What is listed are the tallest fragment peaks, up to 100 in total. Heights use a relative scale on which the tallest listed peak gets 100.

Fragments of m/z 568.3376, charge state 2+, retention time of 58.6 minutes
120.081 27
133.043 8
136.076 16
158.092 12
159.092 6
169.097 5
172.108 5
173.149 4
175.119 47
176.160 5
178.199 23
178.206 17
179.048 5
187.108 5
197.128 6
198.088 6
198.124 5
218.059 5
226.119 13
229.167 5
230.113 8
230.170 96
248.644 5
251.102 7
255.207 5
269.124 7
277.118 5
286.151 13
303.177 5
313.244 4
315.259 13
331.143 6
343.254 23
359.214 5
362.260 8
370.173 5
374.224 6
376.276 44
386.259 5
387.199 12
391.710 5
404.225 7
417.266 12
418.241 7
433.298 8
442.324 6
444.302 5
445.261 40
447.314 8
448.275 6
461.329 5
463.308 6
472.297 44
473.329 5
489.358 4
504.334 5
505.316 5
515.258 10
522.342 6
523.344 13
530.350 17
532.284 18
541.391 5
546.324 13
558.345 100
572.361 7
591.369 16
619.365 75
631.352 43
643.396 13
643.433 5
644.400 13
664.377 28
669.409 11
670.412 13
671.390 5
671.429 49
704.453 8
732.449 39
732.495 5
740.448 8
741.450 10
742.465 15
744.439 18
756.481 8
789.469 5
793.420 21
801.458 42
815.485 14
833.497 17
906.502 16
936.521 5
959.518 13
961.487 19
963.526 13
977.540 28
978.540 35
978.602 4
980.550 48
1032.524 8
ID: (tmt)-LEFITQR 0.99
PTMs: a TMT 6/10/11-plex tag on the N-terminus; Elemental formula: C49[13C]4H87N12[15N]O14; Calculated mass: 1134.6600 Da; Error: +0.6 ppm; Intensity explained: 34%; Species: Mus musculus; Observed mass: 1134.661 Da; Order not shown by the fragments: none
Marked peaks: F immonium (120.081); y1-17 (158.092); y1 (175.119); whole tag (230.170); y2-17 (286.151); y2 (303.177); a1 (315.259); b1 (343.254); y3-17 (387.199); y3 (404.225); a2 (444.302); b2 (472.297); a3 (591.369); b3 (619.365); y5 (664.377); a4 (704.453); b4 (732.449); y6 (793.420); b5-18 (815.485); b5 (833.497)

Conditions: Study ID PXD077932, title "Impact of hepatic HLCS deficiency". Species: Mus musculus. Recorded for this sample: run type: fraction series; material: liver; genotype: Hlcs floxed; time: 24 h fasted; tmt mix: eGFP-injected control and iCre-injected Hlcs liver knockout; fraction: 9. Proteins were digested with trypsin. How were the spectra acquired? On Orbitrap Fusion Lumos, using HCD.